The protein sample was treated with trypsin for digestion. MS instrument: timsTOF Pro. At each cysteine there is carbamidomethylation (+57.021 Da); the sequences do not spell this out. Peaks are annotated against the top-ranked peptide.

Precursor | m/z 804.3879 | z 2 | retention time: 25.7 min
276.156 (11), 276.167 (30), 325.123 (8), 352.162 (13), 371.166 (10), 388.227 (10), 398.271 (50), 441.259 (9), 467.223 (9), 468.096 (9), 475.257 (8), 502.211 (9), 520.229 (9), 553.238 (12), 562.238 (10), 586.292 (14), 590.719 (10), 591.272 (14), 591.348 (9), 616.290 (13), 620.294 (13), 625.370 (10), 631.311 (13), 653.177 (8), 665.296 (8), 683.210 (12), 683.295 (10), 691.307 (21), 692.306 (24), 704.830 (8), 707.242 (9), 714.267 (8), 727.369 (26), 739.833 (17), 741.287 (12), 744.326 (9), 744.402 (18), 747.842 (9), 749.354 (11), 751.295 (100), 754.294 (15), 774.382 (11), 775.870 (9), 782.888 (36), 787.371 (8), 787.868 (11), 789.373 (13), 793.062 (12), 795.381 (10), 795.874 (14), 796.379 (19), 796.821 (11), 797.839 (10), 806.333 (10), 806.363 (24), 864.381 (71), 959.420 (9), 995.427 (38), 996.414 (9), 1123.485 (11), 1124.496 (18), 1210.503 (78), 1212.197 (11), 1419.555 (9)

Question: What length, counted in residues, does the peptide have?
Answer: Length: 13 residues.

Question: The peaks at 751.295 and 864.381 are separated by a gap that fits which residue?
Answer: Measured gap 113.086 versus residue mass 113.084: a match to leucine or isoleucine (L/I).

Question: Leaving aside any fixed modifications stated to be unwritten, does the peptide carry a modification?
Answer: Yes. To be listed: carbamylation on K3.

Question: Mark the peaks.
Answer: y2 at 276.167, y4 at 520.229, y5 at 591.272, y6 at 751.295, y7 at 864.381, y8 at 995.427, y9 at 1123.485, y9²⁺ at 562.238, y10 at 1210.503, y11²⁺ at 691.307, y12²⁺ at 747.842, b3 at 398.271, b6 at 744.402, y9-H2O²⁺ at 553.238, b6-NH3 at 727.369, precursor-H2O²⁺ at 795.381, precursor-NH3²⁺ at 795.874, precursor-NH3²⁺ iso1 at 796.379

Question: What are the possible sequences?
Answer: IIK[Carbamyl]SQMICAEDTR
Certainty: fairly high, 90%
Alternative assignments: none close